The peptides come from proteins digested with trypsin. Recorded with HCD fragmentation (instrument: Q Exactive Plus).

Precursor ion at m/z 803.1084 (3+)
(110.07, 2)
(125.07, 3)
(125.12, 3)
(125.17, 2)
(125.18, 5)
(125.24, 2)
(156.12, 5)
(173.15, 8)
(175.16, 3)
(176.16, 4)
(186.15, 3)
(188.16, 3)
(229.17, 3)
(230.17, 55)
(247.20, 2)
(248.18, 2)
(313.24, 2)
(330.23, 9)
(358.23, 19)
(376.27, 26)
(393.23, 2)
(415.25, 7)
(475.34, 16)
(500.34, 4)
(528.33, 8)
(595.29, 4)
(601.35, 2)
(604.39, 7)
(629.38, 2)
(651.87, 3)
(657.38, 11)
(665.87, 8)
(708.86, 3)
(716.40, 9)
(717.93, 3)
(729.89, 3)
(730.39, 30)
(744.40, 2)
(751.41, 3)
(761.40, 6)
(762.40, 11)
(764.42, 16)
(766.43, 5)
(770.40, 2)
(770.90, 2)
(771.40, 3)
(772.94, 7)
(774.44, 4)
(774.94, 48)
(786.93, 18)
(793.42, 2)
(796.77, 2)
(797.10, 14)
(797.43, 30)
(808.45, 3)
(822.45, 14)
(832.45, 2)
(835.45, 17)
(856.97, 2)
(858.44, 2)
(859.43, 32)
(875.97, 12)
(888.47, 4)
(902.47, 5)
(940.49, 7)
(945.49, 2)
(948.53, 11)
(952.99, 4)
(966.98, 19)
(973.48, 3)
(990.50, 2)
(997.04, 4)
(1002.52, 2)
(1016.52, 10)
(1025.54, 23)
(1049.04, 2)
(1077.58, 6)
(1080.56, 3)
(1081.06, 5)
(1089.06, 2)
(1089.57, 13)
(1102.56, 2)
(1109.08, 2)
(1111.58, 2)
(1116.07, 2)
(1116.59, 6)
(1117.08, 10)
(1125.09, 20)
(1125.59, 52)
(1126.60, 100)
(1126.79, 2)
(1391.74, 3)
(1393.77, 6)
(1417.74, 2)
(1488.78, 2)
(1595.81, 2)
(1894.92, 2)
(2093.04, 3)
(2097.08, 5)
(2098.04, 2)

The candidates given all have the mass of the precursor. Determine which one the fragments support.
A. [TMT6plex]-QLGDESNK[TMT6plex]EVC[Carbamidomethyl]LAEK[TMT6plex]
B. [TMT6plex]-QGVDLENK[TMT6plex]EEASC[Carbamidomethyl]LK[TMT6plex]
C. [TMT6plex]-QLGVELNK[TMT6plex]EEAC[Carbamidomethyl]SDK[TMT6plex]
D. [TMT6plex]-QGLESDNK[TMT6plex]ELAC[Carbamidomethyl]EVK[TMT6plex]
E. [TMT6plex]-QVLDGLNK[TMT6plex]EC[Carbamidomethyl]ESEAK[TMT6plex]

D, i.e. [TMT6plex]-QGLESDNK[TMT6plex]ELAC[Carbamidomethyl]EVK[TMT6plex]. Matched b and y ions by option: 14 for A, 6 for B, 6 for C, 27 for D and 5 for E.

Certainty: firm
Fragment matches: 230.17 -> tag ion, 330.23 -> a1, 358.23 -> b1, 376.27 -> y1, 415.25 -> b2, 475.34 -> y2, 500.34 -> a3, 528.33 -> b3, 601.35 -> int(NK[TMT6plex]E), 604.39 -> y3, 629.38 -> a4, 657.38 -> b4, 665.87 -> b8^2+, 730.39 -> b9^2+, 744.40 -> b5, 764.42 -> y4, 766.43 -> y9-17^2+, 774.94 -> y9^2+, 786.93 -> b10^2+, 797.10 -> precursor-18^3+, 797.43 -> precursor-17^3+, 822.45 -> b11^2+, 832.45 -> y10^2+, 835.45 -> y5, 859.43 -> b6, 875.97 -> y11^2+, 902.47 -> b12^2+, 940.49 -> y12^2+, 945.49 -> a7, 948.53 -> y6, 966.98 -> b13^2+, 973.48 -> b7, 997.04 -> y13^2+, 1016.52 -> b14^2+, 1025.54 -> y14^2+, 1077.58 -> y7